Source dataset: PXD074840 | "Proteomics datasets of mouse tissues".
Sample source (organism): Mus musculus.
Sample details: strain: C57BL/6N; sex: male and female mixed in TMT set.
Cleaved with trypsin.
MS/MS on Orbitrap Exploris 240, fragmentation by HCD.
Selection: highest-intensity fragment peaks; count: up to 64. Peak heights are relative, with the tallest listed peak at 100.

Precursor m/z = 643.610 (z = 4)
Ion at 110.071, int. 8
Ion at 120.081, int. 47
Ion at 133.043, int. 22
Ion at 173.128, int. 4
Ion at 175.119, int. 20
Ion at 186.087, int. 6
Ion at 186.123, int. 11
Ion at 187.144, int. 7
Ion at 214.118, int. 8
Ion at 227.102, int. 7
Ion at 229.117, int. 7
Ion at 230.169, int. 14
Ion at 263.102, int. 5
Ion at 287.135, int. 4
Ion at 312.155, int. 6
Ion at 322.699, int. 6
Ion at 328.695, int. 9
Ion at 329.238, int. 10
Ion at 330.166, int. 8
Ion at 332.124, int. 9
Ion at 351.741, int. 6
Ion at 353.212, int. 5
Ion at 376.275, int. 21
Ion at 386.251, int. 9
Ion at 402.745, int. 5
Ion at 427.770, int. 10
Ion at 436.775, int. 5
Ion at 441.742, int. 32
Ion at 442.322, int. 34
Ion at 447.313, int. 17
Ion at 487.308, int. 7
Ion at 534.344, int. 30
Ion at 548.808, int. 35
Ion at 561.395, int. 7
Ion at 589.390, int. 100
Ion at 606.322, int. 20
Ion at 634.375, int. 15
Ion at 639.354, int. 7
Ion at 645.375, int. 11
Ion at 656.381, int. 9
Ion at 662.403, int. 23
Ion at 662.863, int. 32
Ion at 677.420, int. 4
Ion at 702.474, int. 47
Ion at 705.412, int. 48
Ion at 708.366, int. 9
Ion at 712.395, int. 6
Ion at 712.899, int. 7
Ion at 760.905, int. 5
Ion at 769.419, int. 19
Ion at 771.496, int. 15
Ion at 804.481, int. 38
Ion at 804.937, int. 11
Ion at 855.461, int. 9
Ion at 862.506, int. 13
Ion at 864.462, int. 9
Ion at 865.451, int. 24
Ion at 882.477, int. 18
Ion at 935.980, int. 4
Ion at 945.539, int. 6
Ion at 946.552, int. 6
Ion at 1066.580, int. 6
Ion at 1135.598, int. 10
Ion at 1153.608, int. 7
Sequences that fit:
#1 [TMT6plex]-VLFIC[Carbamidomethyl]TANVIDTIPEPLRDR [secure, 99%]
Mods: a TMT 6/10/11-plex tag on the N-terminus and carbamidomethylation on C5; Elemental formula: C112[13C]4H192N29[15N]O33S; Calculated monoisotopic mass: 2570.4093 Da; Matched intensity: 65%; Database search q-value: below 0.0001; Taxon: Mus musculus; Measured neutral mass: 2570.411 Da
Fragment assignments: 589.390 -> b3+; 120.081 -> immonium F; 702.474 -> b4+; 548.808 -> y9++; 442.322 -> b2+; 662.863 -> y11++; 441.742 -> y7++; 865.451 -> y7-NH3+; 133.043 -> immonium C(cam); 606.322 -> y10++; 175.119 -> y1+; 769.419 -> y13++; 882.477 -> y7+; 230.169 -> cleaved tag; 862.506 -> b5+; 804.937 -> y14++; 186.123 -> int NV-CO; 329.238 -> b1+; 855.461 -> y15++; 864.462 -> y7-H2O+; 656.381 -> y5+; 708.366 -> int PEPLRD; 328.695 -> y5++; 330.166 -> int IDT; 214.118 -> int NV; 639.354 -> precursor-NH3++++; 229.117 -> int ID; 712.899 -> y12++ M+1; 227.102 -> int PE; 561.395 -> a3+; 186.087 -> int AN; 712.395 -> y12++; 312.155 -> int IDT-H2O; 945.539 -> b6-H2O+; 760.905 -> y13-NH3++; 287.135 -> int TAN
Probable co-eluting peptide: [TMT6plex]-GSIFAVFDSIQSAK[TMT6plex] (3+, m/z 643.37): 376.275 -> y1+; 447.313 -> y2+; 487.308 -> b3+; 534.344 -> y3+; 634.375 -> b4+; 662.403 -> y4+; 705.412 -> b5+; 804.481 -> b6+; 1066.580 -> b8+; 1153.608 -> b9+